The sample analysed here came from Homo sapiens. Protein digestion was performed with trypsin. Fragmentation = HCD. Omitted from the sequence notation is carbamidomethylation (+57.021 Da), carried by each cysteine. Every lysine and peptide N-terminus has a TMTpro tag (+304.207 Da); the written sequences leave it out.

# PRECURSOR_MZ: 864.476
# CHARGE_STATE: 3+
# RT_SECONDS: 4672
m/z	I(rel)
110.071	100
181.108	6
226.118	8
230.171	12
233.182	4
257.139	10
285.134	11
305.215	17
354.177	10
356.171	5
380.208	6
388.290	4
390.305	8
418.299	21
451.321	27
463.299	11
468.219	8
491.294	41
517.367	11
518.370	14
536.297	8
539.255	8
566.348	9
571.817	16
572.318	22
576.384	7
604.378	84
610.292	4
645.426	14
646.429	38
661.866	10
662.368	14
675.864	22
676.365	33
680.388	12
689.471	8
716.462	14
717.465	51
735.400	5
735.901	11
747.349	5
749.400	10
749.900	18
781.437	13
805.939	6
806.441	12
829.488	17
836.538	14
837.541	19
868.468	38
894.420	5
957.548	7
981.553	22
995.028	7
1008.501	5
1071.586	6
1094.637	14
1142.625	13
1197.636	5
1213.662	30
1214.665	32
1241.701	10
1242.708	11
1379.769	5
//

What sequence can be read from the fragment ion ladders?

The neutral mass of the precursor (m/z 864.476, 3+) is 2590.406 Da.

y ions in order from the C-terminus, measured from water plus a proton (19.018):
y1 451.321: +432.303 = K(+304.21)
y2 566.348: +115.027 = D
y3 680.388: +114.040 = N
y4 781.437: +101.049 = T
y5 868.468: +87.031 = S
y6 981.553: +113.085 = L/I
y7 1094.637: +113.084 = L/I
y8 1241.701: +147.064 = F
Interval from the last y ion to the full peptide (MH+): 1349.71 = a stretch that the mass alone does not identify

b fragments, read from the N-terminus, starting with one proton (1.007):
b1 491.294: +490.287 = W with the terminal +304.21
b2 604.378: +113.084 = L/I
b4 829.488: +225.110 = a gap that may be P + Q (this step gives no order)
b5 957.548: +128.060 = Q
b6 1071.586: +114.038 = N
b7 1142.625: +71.039 = A
b8 1213.662: +71.037 = A

From b 1213.662, y 1241.701 and the neutral mass: 137.06 = H

From these steps alone: WL<gap 225.110>QNAAHFLLSTNDK. Any L could be I.

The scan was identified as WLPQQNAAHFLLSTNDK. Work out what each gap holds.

PQ accounts for the 225.110 gap (calc. 225.111).
The peptide's calculated mass is 2590.415 Da.

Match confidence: very high
Fragment matches:
- y1 +K, 451.321
- y2 +D, 566.348
- y3 +N, 680.388
- y4 +T, 781.437
- y5 +S, 868.468
- y6 +L, 981.553
- y7 +L, 1094.637
- y8 +F, 1241.701
- b1 +W, 491.294
- b2 +L, 604.378
- b4 +PQ, 829.488
- b5 +Q, 957.548
- b6 +N, 1071.586
- b7 +A, 1142.625
- b8 +A, 1213.662
- b9++ +H, 675.864
- b10++ +F, 749.400
- b11++ +L, 805.939
- a1, 463.299
- a2, 576.384
- int PQ, 226.118
- int HF-CO, 257.139
- int HF, 285.134
- int PQQ, 354.177
- int AHF, 356.171
- int PQQN, 468.219
- int PQQNA, 539.255
- int PQQNAA, 610.292
- Imm-H, 110.071
- cleaved tag, 305.215
- b9++ isotope, 676.365
- b10++ isotope, 749.900
- b11++ isotope, 806.441
- b8 isotope, 1214.665
- y8 isotope, 1242.708